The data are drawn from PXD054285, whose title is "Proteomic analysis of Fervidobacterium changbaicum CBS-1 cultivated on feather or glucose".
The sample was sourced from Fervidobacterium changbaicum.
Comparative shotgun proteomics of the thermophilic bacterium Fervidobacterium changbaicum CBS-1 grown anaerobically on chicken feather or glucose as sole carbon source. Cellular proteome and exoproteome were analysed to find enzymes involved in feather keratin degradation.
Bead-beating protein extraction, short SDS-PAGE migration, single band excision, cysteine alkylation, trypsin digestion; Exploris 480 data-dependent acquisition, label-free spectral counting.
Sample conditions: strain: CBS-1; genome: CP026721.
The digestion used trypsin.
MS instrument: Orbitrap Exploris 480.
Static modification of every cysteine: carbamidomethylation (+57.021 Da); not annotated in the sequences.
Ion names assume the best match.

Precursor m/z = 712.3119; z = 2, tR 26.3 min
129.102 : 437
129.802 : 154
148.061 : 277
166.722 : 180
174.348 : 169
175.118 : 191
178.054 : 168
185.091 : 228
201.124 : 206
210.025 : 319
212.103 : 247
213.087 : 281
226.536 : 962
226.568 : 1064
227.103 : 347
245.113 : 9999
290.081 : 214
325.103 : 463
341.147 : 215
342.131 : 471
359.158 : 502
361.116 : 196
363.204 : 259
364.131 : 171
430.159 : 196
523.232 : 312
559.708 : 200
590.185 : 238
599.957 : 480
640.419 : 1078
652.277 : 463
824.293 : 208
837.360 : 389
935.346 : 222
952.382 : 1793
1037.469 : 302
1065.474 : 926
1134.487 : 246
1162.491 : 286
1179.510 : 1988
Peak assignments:
245.113  y2
1179.510  b10
952.382  b8
1065.474  b9
359.158  y3
342.131  y3-NH3
652.277  b5
837.360  b7
227.103  y2-H2O
523.232  b4
1037.469  a9
1162.491  b10-NH3
148.061  y1
363.204  b3
212.103  int(NP)
935.346  b8-NH3
341.147  y3-H2O
290.081  int(CE)
430.159  int(EGQD)
361.116  int(ACE)
Sequence: KYACEGQDINPE
Confidence in the match: firm
Modifications: only the fixed ones
Chemical formula: C59H90N16O23S
Monoisotopic mass: 1422.6085 Da
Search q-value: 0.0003
Organism: Fervidobacterium changbaicum
Observed mass: 1422.609 Da
Order not fixed by the main ion series: K1-A3, G6-Q7